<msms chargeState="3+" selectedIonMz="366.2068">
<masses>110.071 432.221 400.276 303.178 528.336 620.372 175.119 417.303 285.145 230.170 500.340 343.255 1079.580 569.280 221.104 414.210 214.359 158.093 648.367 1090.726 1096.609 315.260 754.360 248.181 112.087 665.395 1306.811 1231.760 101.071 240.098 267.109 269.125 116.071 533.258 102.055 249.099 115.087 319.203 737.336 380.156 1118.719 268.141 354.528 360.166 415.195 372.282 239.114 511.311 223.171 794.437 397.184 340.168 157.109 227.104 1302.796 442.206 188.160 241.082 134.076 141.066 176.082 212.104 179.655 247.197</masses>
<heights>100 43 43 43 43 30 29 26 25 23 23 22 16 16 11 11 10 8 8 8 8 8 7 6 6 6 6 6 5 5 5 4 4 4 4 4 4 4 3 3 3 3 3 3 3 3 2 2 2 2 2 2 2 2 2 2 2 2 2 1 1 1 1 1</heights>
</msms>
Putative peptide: [+229.1629]-LGQHEQR - firm, 99%
Mods: a TMT 6/10/11-plex tag on the N-terminus; Theoretical neutral mass: 1095.5988 Da; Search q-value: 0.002; Source protein: Ankyrin repeat domain-containing protein 54 (ANKRD54, Q6NXT1); Protein positions: 252-258; Order taken from the database: none
Matched peaks: 101.071 -> Imm-Q | 102.055 -> Imm-E | 110.071 -> Imm-H | 112.087 -> Imm-R-NH3 | 157.109 -> y1-H2O | 158.093 -> y1-NH3 | 175.119 -> y1 | 230.170 -> whole tag | 239.114 -> HE-CO internal | 249.099 -> HE-H2O internal | 267.109 -> HE internal | 285.145 -> y4(2+) | 303.178 -> y2 | 315.260 -> a1 | 340.168 -> y5-H2O(2+) | 343.255 -> b1 | 372.282 -> a2 | 400.276 -> b2 | 414.210 -> y3-H2O | 415.195 -> y3-NH3 | 432.221 -> y3 | 500.340 -> a3 | 511.311 -> b3-NH3 | 528.336 -> b3 | 569.280 -> y4 | 648.367 -> b4-NH3 | 665.395 -> b4 | 737.336 -> y6-NH3 | 754.360 -> y6 | 794.437 -> b5 | 1096.609 -> parent

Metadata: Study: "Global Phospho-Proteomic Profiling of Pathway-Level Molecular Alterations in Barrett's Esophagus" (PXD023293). The sample derives from Homo sapiens. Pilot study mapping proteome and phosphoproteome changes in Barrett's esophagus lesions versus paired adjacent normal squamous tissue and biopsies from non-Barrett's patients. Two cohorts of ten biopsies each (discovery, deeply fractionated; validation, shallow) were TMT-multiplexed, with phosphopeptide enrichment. Sample details: material: esophageal biopsy; multiplexed: Barrett's esophagus, paired adjacent normal and non-Barrett's control biopsies. Cleavage enzyme: trypsin. Run on Q Exactive HF-X. The software merged each recognised isotope cluster into one peak at charge 1.